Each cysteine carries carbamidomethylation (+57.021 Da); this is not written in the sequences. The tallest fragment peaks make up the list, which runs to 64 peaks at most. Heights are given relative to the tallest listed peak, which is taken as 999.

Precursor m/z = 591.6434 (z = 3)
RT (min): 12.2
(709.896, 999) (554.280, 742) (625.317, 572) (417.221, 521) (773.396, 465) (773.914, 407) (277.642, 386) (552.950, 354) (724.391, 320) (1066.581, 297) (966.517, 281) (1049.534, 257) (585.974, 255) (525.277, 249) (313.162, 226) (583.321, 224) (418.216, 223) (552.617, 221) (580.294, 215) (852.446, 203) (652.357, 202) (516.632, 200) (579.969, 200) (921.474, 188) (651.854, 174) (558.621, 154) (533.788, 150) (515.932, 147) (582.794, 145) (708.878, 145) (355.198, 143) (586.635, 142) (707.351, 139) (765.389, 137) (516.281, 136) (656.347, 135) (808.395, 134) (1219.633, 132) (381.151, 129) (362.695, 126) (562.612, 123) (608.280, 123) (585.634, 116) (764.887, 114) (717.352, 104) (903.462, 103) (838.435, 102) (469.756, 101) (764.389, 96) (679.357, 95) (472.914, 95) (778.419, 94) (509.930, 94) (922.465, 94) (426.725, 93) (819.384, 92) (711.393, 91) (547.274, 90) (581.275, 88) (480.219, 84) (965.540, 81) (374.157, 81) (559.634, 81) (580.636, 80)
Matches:
- VQENHVTIQVAHGQGR | high
Mods: none | Elemental formula: C74H121N27O24 | Calculated monoisotopic mass: 1771.9078 Da | Matched intensity: 61% | Cleavages seen: 12 of 15 | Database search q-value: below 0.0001 | Protein match: Endoribonuclease YbeY (ybeY, Q1D375) | Position in protein: 130-145 | Protein's organism: Myxococcus xanthus | Neutral mass: 1771.908 Da
Annotation: 554.280 -> y5 | 625.317 -> y6 | 417.221 -> y4 | 773.396 -> y14²⁺ | 277.642 -> y5²⁺ | 724.391 -> y7 | 1066.581 -> y10 | 1049.534 -> b9 | 585.974 -> prec-NH3³⁺ | 525.277 -> b9²⁺ | 313.162 -> y6²⁺ | 583.321 -> y11²⁺ | 418.216 -> y8-NH3²⁺ | 852.446 -> y8 | 652.357 -> y12²⁺ 13C | 921.474 -> b8 | 651.854 -> y12²⁺ | 558.621 -> y15³⁺ | 533.788 -> y10²⁺ | 515.932 -> y14³⁺ | 708.878 -> y13²⁺ | 707.351 -> b6 | 765.389 -> y14-NH3²⁺ 13C | 808.395 -> b7 | 1219.633 -> b11 | 381.151 -> int. ENH | 362.695 -> y7²⁺ | 608.280 -> b5 | 585.634 -> prec-H2O³⁺ | 764.887 -> y14-NH3²⁺ | 903.462 -> b8-H2O | 764.389 -> y14-H2O²⁺ | 679.357 -> a6 | 426.725 -> y8²⁺ | 480.219 -> int. ENHV | 965.540 -> y9

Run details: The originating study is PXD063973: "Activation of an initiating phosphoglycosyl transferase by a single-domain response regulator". Organism: Myxococcus xanthus DK 1622. Sample conditions: strain: DK1622 background; material: cells. The proteins underwent trypsin digestion. Instrument = Orbitrap Exploris 480; fragmentation = HCD.